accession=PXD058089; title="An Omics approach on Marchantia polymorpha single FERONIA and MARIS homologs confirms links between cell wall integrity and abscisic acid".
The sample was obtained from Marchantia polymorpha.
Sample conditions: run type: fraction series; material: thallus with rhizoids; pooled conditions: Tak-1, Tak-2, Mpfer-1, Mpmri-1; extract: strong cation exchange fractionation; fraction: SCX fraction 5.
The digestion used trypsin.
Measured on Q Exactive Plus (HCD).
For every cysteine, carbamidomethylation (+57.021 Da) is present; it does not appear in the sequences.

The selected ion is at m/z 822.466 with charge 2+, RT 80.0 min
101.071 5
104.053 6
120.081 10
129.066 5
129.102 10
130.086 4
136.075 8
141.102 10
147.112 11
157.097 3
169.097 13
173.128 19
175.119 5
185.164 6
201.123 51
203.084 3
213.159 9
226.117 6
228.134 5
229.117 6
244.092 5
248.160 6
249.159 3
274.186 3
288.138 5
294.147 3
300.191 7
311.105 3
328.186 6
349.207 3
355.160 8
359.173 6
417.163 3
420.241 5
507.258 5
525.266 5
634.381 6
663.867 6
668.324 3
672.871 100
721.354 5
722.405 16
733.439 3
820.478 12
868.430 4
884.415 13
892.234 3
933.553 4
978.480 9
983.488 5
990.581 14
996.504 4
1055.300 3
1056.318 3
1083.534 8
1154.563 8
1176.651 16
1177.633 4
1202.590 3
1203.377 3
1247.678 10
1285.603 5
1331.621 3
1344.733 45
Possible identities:
1) SIVPAGEGLSVTLATTK (prob. 0.99)
Molecular formula: C72H126N18O25
Monoisotopic mass: 1642.9142 Da
Share of listed intensity explained: 71%
Backbone bonds with an ion: 13 of 16
Cleavage: one end was not made by the enzyme
Residues whose order the peaks leave open: S1-I2, G6-E7, T12-L13
Annotation:
y1: 147.112
y2: 248.160
y3: 349.207
y4: 420.241
y6: 634.381
y7: 733.439
y8: 820.478
y9: 933.553
y10: 990.581
y12: 1176.651
y13: 1247.678
y14: 1344.733
y14²⁺: 672.871
y15²⁺: 722.405
b2: 201.123
b3: 300.191
y1-H2O: 129.102
y1-NH3: 130.086
y14-H2O²⁺: 663.867
a2: 173.128
int AG-CO: 101.071
int AG: 129.066
int PA-CO: 141.102
int PA: 169.097
int IV-CO: 185.164
int IV: 213.159
int PAG: 226.117
int GEG: 244.092
int PAGE: 355.160
int PAGEGL: 525.266